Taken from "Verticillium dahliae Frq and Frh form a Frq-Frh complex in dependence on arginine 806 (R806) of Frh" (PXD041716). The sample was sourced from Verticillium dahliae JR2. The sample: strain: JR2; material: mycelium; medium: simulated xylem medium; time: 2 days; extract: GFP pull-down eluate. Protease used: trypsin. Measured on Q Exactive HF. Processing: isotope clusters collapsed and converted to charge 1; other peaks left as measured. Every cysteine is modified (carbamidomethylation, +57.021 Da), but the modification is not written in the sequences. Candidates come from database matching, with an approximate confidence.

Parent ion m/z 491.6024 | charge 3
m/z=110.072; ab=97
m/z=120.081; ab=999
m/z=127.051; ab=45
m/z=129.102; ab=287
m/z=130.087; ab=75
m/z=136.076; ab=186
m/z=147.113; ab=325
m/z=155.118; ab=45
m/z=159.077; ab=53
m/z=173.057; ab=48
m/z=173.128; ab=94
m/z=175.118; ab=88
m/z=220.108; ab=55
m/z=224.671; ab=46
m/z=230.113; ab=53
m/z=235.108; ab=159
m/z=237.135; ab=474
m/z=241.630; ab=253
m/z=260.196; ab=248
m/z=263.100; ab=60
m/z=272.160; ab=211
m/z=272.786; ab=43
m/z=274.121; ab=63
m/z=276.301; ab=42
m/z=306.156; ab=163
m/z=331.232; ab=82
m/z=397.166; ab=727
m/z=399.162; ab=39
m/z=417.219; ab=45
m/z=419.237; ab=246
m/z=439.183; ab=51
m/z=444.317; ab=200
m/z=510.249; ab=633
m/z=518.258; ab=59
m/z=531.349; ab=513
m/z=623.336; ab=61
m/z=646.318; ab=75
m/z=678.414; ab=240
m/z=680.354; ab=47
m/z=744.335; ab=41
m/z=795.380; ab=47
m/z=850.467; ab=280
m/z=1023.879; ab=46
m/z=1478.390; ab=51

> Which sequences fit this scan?
1. VHCLLGDFSLALK: almost certain

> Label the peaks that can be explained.
110.07 is imm. H, 120.08 is imm. F, 129.10 is y1-H2O, 130.09 is y1-NH3, 147.11 is y1, 173.06 is int GD, 235.11 is int FS, 237.14 is b2, 260.20 is y2, 263.10 is int DF, 272.16 is int SLA, 274.12 is int CL, 331.23 is y3, 397.17 is b3, 417.22 is y8-NH3++, 444.32 is y4, 510.25 is b4, 531.35 is y5, 623.34 is b5, 678.41 is y6, 680.35 is b6, 795.38 is b7, 850.47 is y8

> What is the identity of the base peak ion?
The ion observed at m/z 120.081 is imm. F. It represents the immonium ion of phenylalanine.